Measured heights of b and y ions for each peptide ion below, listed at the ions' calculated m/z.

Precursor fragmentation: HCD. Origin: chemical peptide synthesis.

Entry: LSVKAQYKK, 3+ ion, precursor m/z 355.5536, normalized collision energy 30
147.113 (58)[y1+] 201.123 (11)[b2+] 275.208 (18)[y2+] 319.187 (2)[y5++]
383.235 (79)[y6++] 432.769 (28)[y7++] 438.271 (22)[y3+] 476.285 (91)[y8++]
566.330 (14)[y4+] 637.367 (100)[y5+] 765.462 (77)[y6+]

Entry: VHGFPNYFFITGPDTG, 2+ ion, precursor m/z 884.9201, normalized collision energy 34
177.087 (17)[y2+] 237.135 (44)[b2+] 292.114 (8)[y3+] 294.156 (59)[b3+]
389.167 (100)[y4+] 441.224 (50)[b4+] 446.188 (59)[y5+] 481.730 (9)[b8++]
538.277 (3)[b5+] 547.236 (42)[y6+] 555.264 (5)[b9++] 652.320 (20)[b6+]
660.320 (9)[y7+] 815.383 (53)[b7+] 962.452 (67)[b8+] 1109.520 (70)[b9+]
1222.604 (34)[b10+] 1323.652 (12)[b11+] 1380.674 (11)[b12+]

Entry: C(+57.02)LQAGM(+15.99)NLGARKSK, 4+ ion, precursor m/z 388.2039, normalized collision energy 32
147.113 (18)[y1+] 216.138 (9)[y6+++] 234.145 (19)[y2+] 274.122 (42)[b2+]
295.193 (4)[y5++] 323.703 (67)[y6++] 362.240 (4)[y3+] 380.245 (37)[y7++]
402.181 (100)[b3+] 426.231 (3)[y12+++] 437.267 (46)[y8++] 473.218 (21)[b4+]
510.785 (17)[y9++] 530.239 (31)[b5+] 539.295 (10)[y10++] 589.378 (7)[y5+]
646.399 (91)[y6+] 759.484 (17)[y7+] 791.317 (3)[b7+] 873.526 (6)[y8+]

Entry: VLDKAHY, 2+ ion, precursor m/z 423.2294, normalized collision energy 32
182.081 (23)[y1+] 213.160 (16)[b2+] 317.153 (7)[y5++] 319.140 (94)[y2+]
373.695 (26)[y6++] 390.177 (32)[y3+] 518.272 (25)[y4+] 527.319 (4)[b5+]
633.299 (100)[y5+] 664.378 (4)[b6+] 746.383 (62)[y6+]

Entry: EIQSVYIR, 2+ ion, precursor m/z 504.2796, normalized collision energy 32
175.119 (24)[y1+] 243.134 (12)[b2+] 275.671 (2)[y4++] 288.203 (18)[y2+]
371.193 (2)[b3+] 383.216 (2)[y6++] 451.266 (63)[y3+] 550.335 (25)[y4+]
637.367 (100)[y5+] 765.425 (75)[y6+] 878.509 (1)[y7+]

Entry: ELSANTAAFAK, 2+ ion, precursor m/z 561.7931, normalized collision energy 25
147.113 (7)[y1+] 218.150 (15)[y2+] 243.134 (29)[b2+] 330.166 (4)[b3+]
361.695 (3)[y7++] 365.218 (15)[y3+] 397.214 (2)[y8++] 401.203 (1)[b4+]
436.255 (18)[y4+] 440.730 (13)[y9++] 497.272 (4)[y10++] 507.293 (23)[y5+]
608.340 (40)[y6+] 722.383 (61)[y7+] 793.420 (27)[y8+] 880.452 (100)[y9+]

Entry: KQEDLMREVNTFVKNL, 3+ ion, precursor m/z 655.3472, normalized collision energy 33
132.102 (21)[y1+] 246.145 (100)[y2+] 257.161 (21)[b2+] 374.240 (79)[y3+]
386.203 (11)[b3+] 473.308 (11)[y4+] 501.230 (16)[b4+] 515.753 (5)[b8++]
565.287 (11)[b9++] 614.314 (11)[b5+] 622.309 (32)[b10++] 672.832 (79)[b11++]
746.367 (90)[b12++] 795.901 (74)[b13++] 854.440 (16)[y14++] 859.948 (11)[b14++]
901.456 (5)[b7+] 918.470 (16)[y15++]